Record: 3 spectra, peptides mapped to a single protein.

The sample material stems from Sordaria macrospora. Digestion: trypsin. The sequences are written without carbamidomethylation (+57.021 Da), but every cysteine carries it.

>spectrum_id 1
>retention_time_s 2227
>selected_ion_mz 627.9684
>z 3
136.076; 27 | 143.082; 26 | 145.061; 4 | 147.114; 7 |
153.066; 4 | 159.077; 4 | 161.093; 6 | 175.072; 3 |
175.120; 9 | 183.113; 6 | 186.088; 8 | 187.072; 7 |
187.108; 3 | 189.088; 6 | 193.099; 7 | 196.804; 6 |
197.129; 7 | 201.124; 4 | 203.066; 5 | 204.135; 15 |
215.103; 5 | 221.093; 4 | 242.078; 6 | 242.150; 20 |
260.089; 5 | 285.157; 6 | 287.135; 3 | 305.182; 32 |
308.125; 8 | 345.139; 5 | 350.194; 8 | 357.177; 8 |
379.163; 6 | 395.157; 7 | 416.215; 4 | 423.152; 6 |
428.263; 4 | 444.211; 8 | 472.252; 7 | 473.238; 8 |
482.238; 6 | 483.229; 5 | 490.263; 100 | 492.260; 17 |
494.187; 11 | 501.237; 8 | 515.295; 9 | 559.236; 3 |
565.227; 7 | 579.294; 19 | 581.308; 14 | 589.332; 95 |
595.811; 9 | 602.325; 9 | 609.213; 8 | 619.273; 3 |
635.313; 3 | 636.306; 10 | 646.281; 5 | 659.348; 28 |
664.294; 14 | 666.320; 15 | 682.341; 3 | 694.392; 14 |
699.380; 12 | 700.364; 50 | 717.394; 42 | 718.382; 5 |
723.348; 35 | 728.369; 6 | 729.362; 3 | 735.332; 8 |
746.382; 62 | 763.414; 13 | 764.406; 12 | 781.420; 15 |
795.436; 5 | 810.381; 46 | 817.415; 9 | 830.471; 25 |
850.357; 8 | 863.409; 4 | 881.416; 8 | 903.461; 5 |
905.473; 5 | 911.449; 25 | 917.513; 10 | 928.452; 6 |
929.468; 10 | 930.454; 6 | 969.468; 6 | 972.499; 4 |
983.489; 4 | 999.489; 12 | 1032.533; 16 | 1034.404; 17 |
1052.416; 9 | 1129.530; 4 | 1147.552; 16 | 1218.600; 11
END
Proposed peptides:
* AAVDSGYADN(+0.98)SLQVGQTGK 0.99
Interpreted peaks:
  490.263 y5
  589.332 y6
  700.364 y7-NH3
  717.394 y7
  305.182 y3
  136.076 Y immonium
  143.082 b2
  830.471 y8
  242.150 b3
  1034.404 b11-H2O
  1032.533 y10
  1147.552 y11
  204.135 y2
  664.294 b7
  699.380 y7-H2O
  1218.600 y12
  917.513 y9
  1052.416 b11
  850.357 b9
  350.194 y7-H2O²⁺
  357.177 b4
  735.332 b8
  444.211 b5
  186.088 int GQ
  308.125 int SGY
  473.238 y5-NH3
  501.237 b6
  187.072 int AD
  472.252 y5-H2O
  193.099 int GY-CO
  147.114 y1
  379.163 int SGYA
  183.113 int SL-H2O
  285.157 int QVG
  242.078 int DSG-H2O
  423.152 int DSGY
  646.281 b7-H2O
  260.089 int DSG
  215.103 int VD
  203.066 int DS
  201.124 int SL
  159.077 int TG
  416.215 y4-NH3
  221.093 int GY
  145.061 int SG
  287.135 int GQT
  175.072 int DS-CO
  187.108 y2-NH3

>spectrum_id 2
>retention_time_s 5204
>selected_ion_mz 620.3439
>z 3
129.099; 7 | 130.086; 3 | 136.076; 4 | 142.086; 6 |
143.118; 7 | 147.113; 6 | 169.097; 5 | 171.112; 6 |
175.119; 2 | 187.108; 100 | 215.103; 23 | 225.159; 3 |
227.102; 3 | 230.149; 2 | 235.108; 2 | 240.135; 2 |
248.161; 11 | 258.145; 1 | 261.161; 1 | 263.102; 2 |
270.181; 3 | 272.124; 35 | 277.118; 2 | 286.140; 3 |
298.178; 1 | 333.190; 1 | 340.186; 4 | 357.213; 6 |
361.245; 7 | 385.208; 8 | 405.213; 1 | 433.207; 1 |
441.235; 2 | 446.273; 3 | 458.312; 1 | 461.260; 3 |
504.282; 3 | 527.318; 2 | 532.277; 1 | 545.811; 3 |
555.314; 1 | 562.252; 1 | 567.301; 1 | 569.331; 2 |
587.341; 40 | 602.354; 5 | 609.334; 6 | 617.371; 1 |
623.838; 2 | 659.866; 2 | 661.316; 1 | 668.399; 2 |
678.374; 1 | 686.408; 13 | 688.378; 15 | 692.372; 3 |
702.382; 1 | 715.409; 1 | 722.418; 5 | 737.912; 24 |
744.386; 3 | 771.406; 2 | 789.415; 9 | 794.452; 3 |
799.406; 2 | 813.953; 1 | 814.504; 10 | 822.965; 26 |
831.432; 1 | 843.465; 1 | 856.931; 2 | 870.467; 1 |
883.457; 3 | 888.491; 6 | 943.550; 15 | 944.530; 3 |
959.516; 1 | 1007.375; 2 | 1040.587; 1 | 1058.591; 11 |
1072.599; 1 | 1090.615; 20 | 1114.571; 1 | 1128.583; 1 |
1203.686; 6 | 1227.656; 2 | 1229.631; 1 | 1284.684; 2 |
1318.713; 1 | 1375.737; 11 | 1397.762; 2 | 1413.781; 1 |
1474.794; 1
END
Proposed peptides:
* DVGLVGDLFEKVPELTK 0.99
Interpreted peaks:
  187.108 a2
  587.341 y5
  272.124 b3
  822.965 y15²⁺
  737.912 y13²⁺
  215.103 b2
  1090.615 y9
  943.550 y8
  688.378 y12²⁺
  686.408 y6
  248.161 y2
  1375.737 y12
  814.504 y7
  385.208 b4
  361.245 y3
  143.118 int GL-CO
  147.113 y1
  357.213 a4
  171.112 int GL
  602.354 y10²⁺
  340.186 int PEL
  227.102 int PE
  270.181 int VGL
  545.811 y9²⁺
  286.140 int GDL
  130.086 y1-NH3
  794.452 y14²⁺
  504.282 int FEKV
  668.399 y6-H2O
  569.331 y5-H2O
  659.866 y11²⁺
  277.118 int FE
  230.149 y2-H2O
  441.235 int PELT
  240.135 int EK-H2O
  405.213 int FEK
  1072.599 y9-H2O
  433.207 int GDLF
  261.161 int LF
  813.953 y15-H2O²⁺
  258.145 int EK

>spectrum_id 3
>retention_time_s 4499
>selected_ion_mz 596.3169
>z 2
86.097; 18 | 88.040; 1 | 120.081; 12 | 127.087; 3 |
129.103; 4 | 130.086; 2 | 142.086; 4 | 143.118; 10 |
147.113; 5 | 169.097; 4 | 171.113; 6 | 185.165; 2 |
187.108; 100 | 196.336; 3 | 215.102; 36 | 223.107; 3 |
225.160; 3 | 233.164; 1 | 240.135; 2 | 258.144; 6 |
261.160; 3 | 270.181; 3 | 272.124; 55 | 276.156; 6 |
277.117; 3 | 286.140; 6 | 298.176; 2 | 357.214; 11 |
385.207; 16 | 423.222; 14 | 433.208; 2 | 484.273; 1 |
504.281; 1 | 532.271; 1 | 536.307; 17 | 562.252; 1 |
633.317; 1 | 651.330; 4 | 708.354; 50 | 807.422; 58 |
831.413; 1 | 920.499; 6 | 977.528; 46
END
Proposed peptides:
* DVGLVGDLFEK 0.99
Interpreted peaks:
  187.108 a2
  807.422 y7
  272.124 b3
  708.354 y6
  977.528 y9
  215.102 b2
  86.097 L/I immonium
  536.307 y4
  385.207 b4
  423.222 y3
  120.081 F immonium
  357.214 a4
  143.118 int GL-CO
  171.113 int GL
  258.144 y2-H2O
  286.140 int GDL
  276.156 y2
  920.499 y8
  147.113 y1
  651.330 y5
  129.103 y1-H2O
  261.160 int LF
  270.181 int VGL
  277.117 int FE
  130.086 y1-NH3
  433.208 int GDLF
  233.164 int LF-CO
  88.040 a1
  484.273 b5
  633.317 y5-H2O

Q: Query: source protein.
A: Probable electron transfer flavoprotein subunit alpha (SMACR_01843, A0A8S9A3W1).

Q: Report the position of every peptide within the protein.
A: AAVDSGYADNSLQVGQTGK (266-284), DVGLVGDLFEK (328-338), DVGLVGDLFEKVPELTK (328-344).

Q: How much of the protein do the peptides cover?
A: 36/349 residues (10%).